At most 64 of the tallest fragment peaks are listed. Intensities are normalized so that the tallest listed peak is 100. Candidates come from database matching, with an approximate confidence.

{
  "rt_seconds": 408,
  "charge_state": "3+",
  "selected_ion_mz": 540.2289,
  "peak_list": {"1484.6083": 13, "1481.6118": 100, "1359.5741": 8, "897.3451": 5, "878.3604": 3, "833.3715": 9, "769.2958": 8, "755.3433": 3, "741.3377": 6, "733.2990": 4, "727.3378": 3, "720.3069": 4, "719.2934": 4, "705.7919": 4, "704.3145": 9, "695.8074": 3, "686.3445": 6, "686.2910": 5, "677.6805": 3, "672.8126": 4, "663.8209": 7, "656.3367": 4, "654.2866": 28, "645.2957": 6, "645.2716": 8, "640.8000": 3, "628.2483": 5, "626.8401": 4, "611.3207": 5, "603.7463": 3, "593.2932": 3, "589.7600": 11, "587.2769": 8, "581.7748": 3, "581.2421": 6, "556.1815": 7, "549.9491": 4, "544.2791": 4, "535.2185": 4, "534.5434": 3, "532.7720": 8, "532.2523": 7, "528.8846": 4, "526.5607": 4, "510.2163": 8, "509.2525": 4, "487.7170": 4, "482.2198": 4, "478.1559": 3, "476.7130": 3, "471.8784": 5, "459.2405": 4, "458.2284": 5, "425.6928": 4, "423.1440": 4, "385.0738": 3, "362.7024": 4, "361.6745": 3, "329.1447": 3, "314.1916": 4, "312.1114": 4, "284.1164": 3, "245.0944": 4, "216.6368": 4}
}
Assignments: {"y3++": 216.6368, "y6++": 425.6928, "y8++": 532.2523, "y9++": 589.7600, "y10++": 654.2866, "y11": 1481.6118, "b2": 312.1114, "b4": 556.1815, "b6": 769.2958, "y2-NH3": 314.1916, "y4-NH3": 544.2791, "y5-NH3": 704.3145, "y9-NH3++": 581.2421, "y10-H2O++": 645.2716, "b3-H2O": 423.1440, "a2": 284.1164, "parent-NH3+++": 534.5434, "internal DVN": 329.1447}
Candidate peptides: {"HC(pam)EDVNEC(cam)ETRR": "65%"}
Precursor neutral mass: 1617.665 Da

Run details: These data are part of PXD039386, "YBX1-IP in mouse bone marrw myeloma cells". The sample comes from Mus musculus. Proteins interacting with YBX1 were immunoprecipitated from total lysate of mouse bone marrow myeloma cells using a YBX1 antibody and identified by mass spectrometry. Proteins were cut into peptides with trypsin. The spectra come from Q Exactive HF, and fragmentation was by CID.